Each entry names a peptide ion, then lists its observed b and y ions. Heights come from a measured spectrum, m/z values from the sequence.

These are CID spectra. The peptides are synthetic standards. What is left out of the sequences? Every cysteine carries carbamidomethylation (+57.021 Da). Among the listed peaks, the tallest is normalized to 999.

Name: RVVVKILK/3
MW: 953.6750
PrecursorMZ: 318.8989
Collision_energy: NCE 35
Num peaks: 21
130.602 340 y2++
147.113 370 y1
178.126 10 b3++
187.144 100 y3++
227.660 80 b4++
251.192 190 y4++
256.177 260 b2
260.197 290 y2
291.708 70 b5++
300.726 220 y5++
348.250 480 b6++
350.260 20 y6++
355.245 989 b3
373.281 899 y3
399.794 30 y7++
404.792 410 b7++
454.314 999 b4
501.376 360 y4
582.409 330 b5
600.444 70 y5
695.493 20 b6

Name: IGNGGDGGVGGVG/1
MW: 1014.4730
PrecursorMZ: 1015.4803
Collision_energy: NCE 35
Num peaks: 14
399.199 65 b5
502.262 130 y7
514.226 104 b6
571.247 39 b7
617.289 13 y8
628.269 39 b8
674.310 65 y9
727.337 260 b9
731.332 182 y10
784.358 130 b10
841.380 130 b11
845.375 195 y11
902.396 156 y12
940.448 999 b12

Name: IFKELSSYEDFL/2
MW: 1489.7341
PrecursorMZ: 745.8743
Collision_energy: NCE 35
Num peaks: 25
261.160 83 b2
279.170 166 y2
389.255 166 b3
394.197 42 y3
403.226 42 b7++
484.758 624 b8++
518.297 208 b4
523.240 125 y4
606.793 208 b10++
615.798 999 y10++
631.381 791 b5
680.327 624 b11++
686.303 291 y5
689.332 208 y11++
718.413 624 b6
773.335 166 y6
805.445 208 b7
860.367 458 y7
968.509 375 b8
973.451 125 y8
1097.551 333 b9
1102.494 166 y9
1212.578 500 b10
1230.589 333 y10
1359.647 83 b11

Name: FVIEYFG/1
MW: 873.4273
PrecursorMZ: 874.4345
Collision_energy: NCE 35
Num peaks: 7
360.228 20 b3
386.171 10 y3
489.271 120 b4
515.214 60 y4
628.298 60 y5
652.334 569 b5
799.403 999 b6

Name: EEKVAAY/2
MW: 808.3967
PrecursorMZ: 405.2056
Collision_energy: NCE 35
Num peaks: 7
182.081 999 y1
253.118 258 y2
324.155 81 y3
387.187 193 b3
423.224 16 y4
551.319 48 y5
628.330 48 b6

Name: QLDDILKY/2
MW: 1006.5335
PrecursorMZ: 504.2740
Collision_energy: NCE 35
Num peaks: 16
182.081 776 y1
242.150 176 b2
310.176 999 y2
357.177 71 b3
383.703 24 y6++
413.737 223 b7++
423.260 823 y3
440.245 24 y7++
472.204 82 b4
536.344 259 y4
585.288 82 b5
651.371 129 y5
698.372 306 b6
766.398 353 y6
826.467 729 b7
879.482 24 y7

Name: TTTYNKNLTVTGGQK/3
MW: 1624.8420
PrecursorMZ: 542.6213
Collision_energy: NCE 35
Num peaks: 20
203.103 83 b2
295.169 21 y6++
345.693 62 y7++
389.214 146 y4
468.743 104 b8++
490.262 354 y5
519.267 187 b9++
523.304 42 y10++
568.801 104 b10++
580.325 62 y11++
589.330 375 y6
619.325 125 b11++
661.857 125 y12++
690.378 312 y7
709.352 42 b6
712.381 999 y13++
740.376 42 b14++
762.904 21 y14++
823.394 42 b7
936.479 62 b8

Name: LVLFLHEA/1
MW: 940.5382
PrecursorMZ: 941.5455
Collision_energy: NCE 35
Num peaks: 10
326.244 10 b3
356.156 90 y3
469.241 40 y4
473.312 10 b4
586.396 50 b5
616.309 50 y5
723.455 280 b6
729.393 110 y6
828.461 10 y7
852.498 999 b7

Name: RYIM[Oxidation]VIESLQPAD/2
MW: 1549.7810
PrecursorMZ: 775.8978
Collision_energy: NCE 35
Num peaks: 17
302.135 400 y3
430.193 60 y4
504.763 20 b8++
561.305 20 b9++
580.291 20 b4
625.334 30 b10++
630.309 40 y6
673.860 40 b11++
679.360 50 b5
709.379 140 b12++
759.352 70 y7
792.444 120 b6
872.436 30 y8
921.486 100 b7
1008.518 40 b8
1121.602 180 b9
1249.661 999 b10

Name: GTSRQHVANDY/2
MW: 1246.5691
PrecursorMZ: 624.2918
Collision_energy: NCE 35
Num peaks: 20
297.108 40 y2
334.167 10 b6++
383.701 70 b7++
402.210 30 b4
411.151 70 y3
419.220 110 b8++
476.241 210 b9++
482.188 80 y4
501.741 20 y8++
530.268 70 b5
533.755 999 b10++
545.257 110 y9++
581.257 170 y5
595.781 40 y10++
667.327 180 b6
718.315 50 y6
766.395 360 b7
837.433 170 b8
846.374 10 y7
951.476 20 b9

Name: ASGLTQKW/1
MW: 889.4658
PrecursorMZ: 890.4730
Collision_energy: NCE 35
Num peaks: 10
329.182 72 b4
333.192 196 y2
430.230 103 b5
461.251 113 y3
558.288 659 b6
562.298 278 y4
675.382 82 y5
686.383 999 b7
732.404 319 y6
819.436 62 y7